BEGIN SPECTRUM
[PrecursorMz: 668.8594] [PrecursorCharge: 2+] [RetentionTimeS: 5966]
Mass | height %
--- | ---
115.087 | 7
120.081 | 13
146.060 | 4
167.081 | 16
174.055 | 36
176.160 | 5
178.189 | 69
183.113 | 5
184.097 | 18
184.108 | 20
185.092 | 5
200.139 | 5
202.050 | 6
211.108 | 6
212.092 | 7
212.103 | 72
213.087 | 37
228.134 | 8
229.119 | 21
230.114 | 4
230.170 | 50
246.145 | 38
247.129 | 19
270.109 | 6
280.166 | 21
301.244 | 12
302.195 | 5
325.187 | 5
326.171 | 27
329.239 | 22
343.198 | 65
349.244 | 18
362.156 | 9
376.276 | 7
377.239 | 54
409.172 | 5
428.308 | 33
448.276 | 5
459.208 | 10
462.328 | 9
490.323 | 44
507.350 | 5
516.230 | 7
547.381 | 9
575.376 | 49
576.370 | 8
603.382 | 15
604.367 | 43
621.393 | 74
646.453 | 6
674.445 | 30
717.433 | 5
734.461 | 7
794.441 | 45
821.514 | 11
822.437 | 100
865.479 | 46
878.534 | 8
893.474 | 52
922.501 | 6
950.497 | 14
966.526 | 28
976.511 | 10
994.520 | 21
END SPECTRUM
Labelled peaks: 246.145 is y2 +NL, 343.198 is y3 +P, 377.239 is b1 +[+229.1629]-F, 490.323 is b2 +L, 604.367 is b3 +N, 822.437 is b4 +W[+31.9898], 893.474 is b5 +A, 994.520 is b6 +T, 228.134 is y2-H2O, 229.119 is y2-NH3, 325.187 is y3-H2O, 326.171 is y3-NH3, 976.511 is b6-H2O, 349.244 is a1, 462.328 is a2, 576.370 is a3, 794.441 is a4, 865.479 is a5, 966.526 is a6, 120.081 is immonium F, 230.170 is whole tag
Interpretation: [+229.1629]-FLNW[+31.9898]ATPNL
Confidence: probable
Theoretical neutral mass: 1335.7026 Da | Mass error: +1.2 ppm | Intensity explained: 49% | Bond coverage: 7 of 8 | From protein: Mitochondrial carnitine/acylcarnitine carrier protein (SLC25A20, O43772) | Protein positions: 293-301 | Organism: Homo sapiens

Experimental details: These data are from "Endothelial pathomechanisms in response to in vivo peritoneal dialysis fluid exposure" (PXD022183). In terms of species, the sample is from Homo sapiens. The digest was prepared with trypsin. Note that the data were acquired on Q Exactive with HCD fragmentation.